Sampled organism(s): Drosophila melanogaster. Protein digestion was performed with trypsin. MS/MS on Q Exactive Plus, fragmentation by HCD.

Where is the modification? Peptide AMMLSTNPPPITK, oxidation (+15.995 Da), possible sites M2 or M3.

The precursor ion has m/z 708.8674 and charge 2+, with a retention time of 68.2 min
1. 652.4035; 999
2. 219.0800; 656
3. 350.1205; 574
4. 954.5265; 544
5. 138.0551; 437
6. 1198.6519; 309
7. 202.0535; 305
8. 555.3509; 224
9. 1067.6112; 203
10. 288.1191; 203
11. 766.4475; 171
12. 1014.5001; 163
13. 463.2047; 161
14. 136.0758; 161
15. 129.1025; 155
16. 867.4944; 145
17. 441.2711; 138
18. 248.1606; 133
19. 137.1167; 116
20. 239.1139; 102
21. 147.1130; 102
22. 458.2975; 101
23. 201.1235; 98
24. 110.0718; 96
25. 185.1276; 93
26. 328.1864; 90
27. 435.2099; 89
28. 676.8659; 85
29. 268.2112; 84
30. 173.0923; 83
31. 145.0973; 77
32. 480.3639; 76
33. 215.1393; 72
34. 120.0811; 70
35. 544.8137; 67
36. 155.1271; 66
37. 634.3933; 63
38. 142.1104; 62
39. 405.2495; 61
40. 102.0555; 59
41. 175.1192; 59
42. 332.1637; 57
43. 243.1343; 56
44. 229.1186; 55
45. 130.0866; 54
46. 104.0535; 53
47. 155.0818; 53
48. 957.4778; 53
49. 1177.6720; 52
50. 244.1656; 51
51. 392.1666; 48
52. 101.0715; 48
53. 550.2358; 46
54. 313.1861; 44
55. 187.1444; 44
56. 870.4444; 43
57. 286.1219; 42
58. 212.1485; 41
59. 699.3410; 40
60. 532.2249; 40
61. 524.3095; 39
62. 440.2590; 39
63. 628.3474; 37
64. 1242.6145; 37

The modification is located at M2, i.e. AM(ox)MLSTNPPPITK. A fit to b2 at 219.0800 and y11 at 1198.6519 is obtained with M2 and not with M3.

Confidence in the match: 0.99
Annotation:
m/z 104.0535: imm. M
m/z 129.1025: y1-H2O
m/z 130.0866: y1-NH3
m/z 147.1130: y1
m/z 155.0818: b2-CH4SO
m/z 187.1444: IT-CO internal
m/z 201.1235: LS internal
m/z 215.1393: IT internal
m/z 219.0800: b2
m/z 248.1606: y2
m/z 286.1219: b3-CH4SO
m/z 332.1637: MLS internal
m/z 350.1205: b3
m/z 392.1666: M(ox)ML internal
m/z 405.2495: PPPI internal
m/z 435.2099: a4
m/z 441.2711: y4-NH3
m/z 458.2975: y4
m/z 463.2047: b4
m/z 532.2249: b5-H2O
m/z 550.2358: b5
m/z 555.3509: y5
m/z 634.3933: y6-H2O
m/z 652.4035: y6
m/z 676.8659: prec-CH4SO^2
m/z 766.4475: y7
m/z 867.4944: y8
m/z 954.5265: y9
m/z 1067.6112: y10
m/z 1198.6519: y11